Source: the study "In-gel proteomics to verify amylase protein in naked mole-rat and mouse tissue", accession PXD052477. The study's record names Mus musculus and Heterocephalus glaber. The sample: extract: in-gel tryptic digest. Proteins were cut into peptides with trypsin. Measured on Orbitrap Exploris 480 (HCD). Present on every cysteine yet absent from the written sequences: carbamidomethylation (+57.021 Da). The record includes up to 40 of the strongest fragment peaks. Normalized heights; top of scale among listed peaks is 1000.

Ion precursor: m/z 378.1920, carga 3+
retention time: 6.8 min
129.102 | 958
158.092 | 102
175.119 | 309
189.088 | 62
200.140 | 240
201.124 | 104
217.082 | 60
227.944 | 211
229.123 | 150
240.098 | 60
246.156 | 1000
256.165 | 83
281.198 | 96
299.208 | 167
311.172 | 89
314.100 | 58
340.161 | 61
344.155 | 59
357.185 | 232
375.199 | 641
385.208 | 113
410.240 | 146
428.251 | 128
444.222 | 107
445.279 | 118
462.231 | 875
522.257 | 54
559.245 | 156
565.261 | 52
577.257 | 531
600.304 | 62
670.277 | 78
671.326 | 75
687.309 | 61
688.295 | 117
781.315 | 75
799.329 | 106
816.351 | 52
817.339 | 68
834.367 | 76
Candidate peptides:
* AKVEQDSEAR	99%
Modifications: none
Cleavages seen: 8 of 9
Species: Mus musculus
Identified fragments:
158.092,y1-NH3
175.119,y1
189.088,SE-CO internal
200.140,b2
217.082,SE internal
246.156,y2
281.198,b3-H2O
299.208,b3
344.155,y6-H2O²⁺
357.185,y3-H2O
375.199,y3
410.240,b4-H2O
428.251,b4
444.222,y4-H2O
462.231,y4
522.257,y9-H2O²⁺
559.245,y5-H2O
577.257,y5
687.309,y6-H2O
688.295,y6-NH3
816.351,y7-H2O
817.339,y7-NH3
834.367,y7